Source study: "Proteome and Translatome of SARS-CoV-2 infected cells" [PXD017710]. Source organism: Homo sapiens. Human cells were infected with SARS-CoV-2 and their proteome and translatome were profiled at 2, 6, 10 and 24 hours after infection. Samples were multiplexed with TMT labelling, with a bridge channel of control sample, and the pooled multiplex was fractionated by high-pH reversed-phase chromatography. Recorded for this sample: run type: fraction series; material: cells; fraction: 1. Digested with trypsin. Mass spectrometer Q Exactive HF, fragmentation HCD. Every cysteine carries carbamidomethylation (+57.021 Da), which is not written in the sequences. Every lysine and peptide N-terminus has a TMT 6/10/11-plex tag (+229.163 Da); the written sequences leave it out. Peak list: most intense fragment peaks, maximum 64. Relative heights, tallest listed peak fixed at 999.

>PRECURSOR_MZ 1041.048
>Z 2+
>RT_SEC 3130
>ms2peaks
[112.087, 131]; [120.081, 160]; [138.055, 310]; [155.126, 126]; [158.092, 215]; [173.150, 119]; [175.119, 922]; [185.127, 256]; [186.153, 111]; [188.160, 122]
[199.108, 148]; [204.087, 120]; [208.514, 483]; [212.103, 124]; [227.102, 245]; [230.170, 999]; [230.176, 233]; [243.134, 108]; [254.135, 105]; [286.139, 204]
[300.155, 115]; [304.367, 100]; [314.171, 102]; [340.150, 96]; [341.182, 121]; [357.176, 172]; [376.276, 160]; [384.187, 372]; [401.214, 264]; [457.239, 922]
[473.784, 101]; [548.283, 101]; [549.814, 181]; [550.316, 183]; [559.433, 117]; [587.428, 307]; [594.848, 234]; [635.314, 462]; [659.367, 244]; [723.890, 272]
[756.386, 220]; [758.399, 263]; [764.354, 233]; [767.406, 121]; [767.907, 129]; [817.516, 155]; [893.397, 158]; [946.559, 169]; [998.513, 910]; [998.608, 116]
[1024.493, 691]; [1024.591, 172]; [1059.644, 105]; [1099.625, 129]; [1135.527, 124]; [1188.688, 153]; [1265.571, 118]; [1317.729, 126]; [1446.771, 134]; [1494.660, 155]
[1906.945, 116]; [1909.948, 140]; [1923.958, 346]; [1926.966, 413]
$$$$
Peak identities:
- immonium R-NH3, 112.087
- immonium F, 120.081
- y1-NH3, 158.092
- y1, 175.119
- whole tag, 230.170
- y3-NH3, 384.187
- y3, 401.214
- y4, 548.283
- a1, 559.433
- b1, 587.428
- b6^2, 594.848
- y5, 635.314
- b7^2, 659.367
- b8^2, 723.890
- b9-H2O^2, 758.399
- y6, 764.354
- b9^2, 767.406
- b9^2 M+1, 767.907
- b3, 817.516
- y7, 893.397
- b4, 946.559
- b5, 1059.644
- y9, 1135.527
- b6, 1188.688
- b7, 1317.729
- b8, 1446.771
- y12, 1494.660
Possible identities:
1. KTEELEEESFPER (0.99)
Molecular formula: C85[13C]8H147N19[15N]2O32; Calculated monoisotopic mass: 2080.0730 Da; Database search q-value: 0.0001; Protein: Thyroid hormone receptor-associated protein 3 (THRAP3, Q9Y2W1); Species: Homo sapiens